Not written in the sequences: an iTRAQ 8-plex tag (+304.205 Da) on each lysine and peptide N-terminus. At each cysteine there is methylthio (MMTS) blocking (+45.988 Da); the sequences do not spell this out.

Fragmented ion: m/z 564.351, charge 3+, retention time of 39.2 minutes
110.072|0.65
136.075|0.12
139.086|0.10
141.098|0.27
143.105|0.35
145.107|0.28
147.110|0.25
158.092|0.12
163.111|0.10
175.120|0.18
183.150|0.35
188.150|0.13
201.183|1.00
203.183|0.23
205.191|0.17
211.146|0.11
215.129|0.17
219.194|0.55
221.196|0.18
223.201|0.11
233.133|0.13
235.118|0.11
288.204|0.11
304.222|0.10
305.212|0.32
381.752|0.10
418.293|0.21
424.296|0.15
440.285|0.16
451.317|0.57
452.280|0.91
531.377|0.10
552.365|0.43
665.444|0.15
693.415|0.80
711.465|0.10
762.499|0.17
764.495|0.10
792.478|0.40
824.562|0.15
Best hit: FIQVHPITK
Confidence: 99%
Mods: only the fixed ones | Formula: C66[13C]14H131N19[15N]2O18 | Cleavages seen: 7 of 8 | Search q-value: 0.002 | Stretches of unproven order: I2-Q3
Peaks accounted for:
110.072|0.65 imm H
136.075|0.12 n/a
139.086|0.10 n/a
141.098|0.27 n/a
143.105|0.35 n/a
145.107|0.28 n/a
147.110|0.25 n/a
158.092|0.12 n/a
163.111|0.10 n/a
175.120|0.18 n/a
183.150|0.35 n/a
188.150|0.13 n/a
201.183|1.00 n/a
203.183|0.23 n/a
205.191|0.17 n/a
211.146|0.11 n/a
215.129|0.17 n/a
219.194|0.55 n/a
221.196|0.18 n/a
223.201|0.11 n/a
233.133|0.13 n/a
235.118|0.11 n/a
288.204|0.11 n/a
304.222|0.10 n/a
305.212|0.32 cleaved tag
381.752|0.10 y4++
418.293|0.21 n/a
424.296|0.15 n/a
440.285|0.16 n/a
451.317|0.57 y1+
452.280|0.91 b1+
531.377|0.10 n/a
552.365|0.43 y2+
665.444|0.15 y3+
693.415|0.80 b3+
711.465|0.10 n/a
762.499|0.17 y4+
764.495|0.10 a4+
792.478|0.40 b4+
824.562|0.15 n/a

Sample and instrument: This sample is of Homo sapiens origin. Sample details: strain: Calu-3; material: cells. Proteolytic enzyme: trypsin. For these measurements the instrument was TripleTOF 5600.